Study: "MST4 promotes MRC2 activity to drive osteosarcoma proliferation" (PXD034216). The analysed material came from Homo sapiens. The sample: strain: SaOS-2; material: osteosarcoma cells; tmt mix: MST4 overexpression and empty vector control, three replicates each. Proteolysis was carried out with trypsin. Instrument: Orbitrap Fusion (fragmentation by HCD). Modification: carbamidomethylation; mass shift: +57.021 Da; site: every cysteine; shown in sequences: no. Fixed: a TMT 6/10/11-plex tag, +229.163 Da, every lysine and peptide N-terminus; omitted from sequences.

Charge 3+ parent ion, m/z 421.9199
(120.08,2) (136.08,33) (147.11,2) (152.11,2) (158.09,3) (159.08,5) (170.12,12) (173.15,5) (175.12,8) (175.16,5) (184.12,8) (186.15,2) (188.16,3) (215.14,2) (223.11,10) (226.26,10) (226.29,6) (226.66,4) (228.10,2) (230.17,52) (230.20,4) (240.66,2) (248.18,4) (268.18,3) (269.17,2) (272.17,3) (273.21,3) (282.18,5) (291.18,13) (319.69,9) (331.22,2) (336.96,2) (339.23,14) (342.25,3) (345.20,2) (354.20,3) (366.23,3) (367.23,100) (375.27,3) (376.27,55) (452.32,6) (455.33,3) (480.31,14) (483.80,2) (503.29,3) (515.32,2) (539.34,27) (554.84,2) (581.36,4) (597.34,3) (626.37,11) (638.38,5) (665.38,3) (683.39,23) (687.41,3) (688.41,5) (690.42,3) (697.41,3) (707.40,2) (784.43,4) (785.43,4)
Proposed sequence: HITGSYK
ID confidence: 99%
Modified residues: only the fixed ones | Chemical formula: C52[13C]8H96N12[15N]2O15 | Monoisotopic mass: 1262.7389 Da | Error: -0.8 ppm | Intensity explained: 73% | Bond coverage: 6 of 6 | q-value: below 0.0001 | Taxon: Homo sapiens | Precursor neutral mass: 1262.738 Da | Order taken from the database: none
Fragment annotation: 136.08 -> imm(Y); 159.08 -> int TG; 184.12 -> b1++; 215.14 -> int IT; 230.17 -> whole tag; 240.66 -> b2++; 282.18 -> b3-H2O++; 291.18 -> b3++; 319.69 -> b4++; 339.23 -> a1; 354.20 -> b5-H2O++; 367.23 -> b1; 376.27 -> y1; 452.32 -> a2; 480.31 -> b2; 539.34 -> y2; 581.36 -> b3; 626.37 -> y3; 638.38 -> b4; 665.38 -> y4-H2O; 683.39 -> y4; 707.40 -> b5-H2O